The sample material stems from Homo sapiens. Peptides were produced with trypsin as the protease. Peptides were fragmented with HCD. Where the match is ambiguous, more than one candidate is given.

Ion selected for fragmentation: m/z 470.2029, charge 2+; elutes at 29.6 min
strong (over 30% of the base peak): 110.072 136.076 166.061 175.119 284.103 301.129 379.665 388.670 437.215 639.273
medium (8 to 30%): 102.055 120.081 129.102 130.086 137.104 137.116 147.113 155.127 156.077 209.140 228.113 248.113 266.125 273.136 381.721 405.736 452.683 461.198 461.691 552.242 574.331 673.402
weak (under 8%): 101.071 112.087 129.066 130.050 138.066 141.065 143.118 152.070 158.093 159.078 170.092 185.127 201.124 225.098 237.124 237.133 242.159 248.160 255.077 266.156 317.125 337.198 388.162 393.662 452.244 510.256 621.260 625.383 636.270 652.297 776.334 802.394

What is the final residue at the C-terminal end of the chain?
Arginine, written R.

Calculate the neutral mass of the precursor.
The m/z less the proton mass (1.00728), all multiplied by 2, is 938.391 Da.

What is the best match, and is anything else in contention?
1. YHSDFN[Deamidated]R (prob. 0.99)

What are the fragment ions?
H immonium 110.072, R-NH3 immonium 112.087, F immonium 120.081, Y immonium 136.076, y1-NH3 158.093, y1 175.119, int(HS) 225.098, a2 273.136, b2 301.129, y6-H2O²⁺ 379.665, b3 388.162, y6²⁺ 388.670, y3 437.215, p-H2O²⁺ 461.198, p-NH3²⁺ 461.691, y4 552.242, y5-H2O 621.260, y5 639.273, y6 776.334

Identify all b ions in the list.
b2 and b3.

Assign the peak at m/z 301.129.
m/z 301.129 is b2: the first 2 residues (YH), charge 1+.

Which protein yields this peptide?
Scaffold attachment factor B1 (SAFB, Q15424), residues 736 to 742.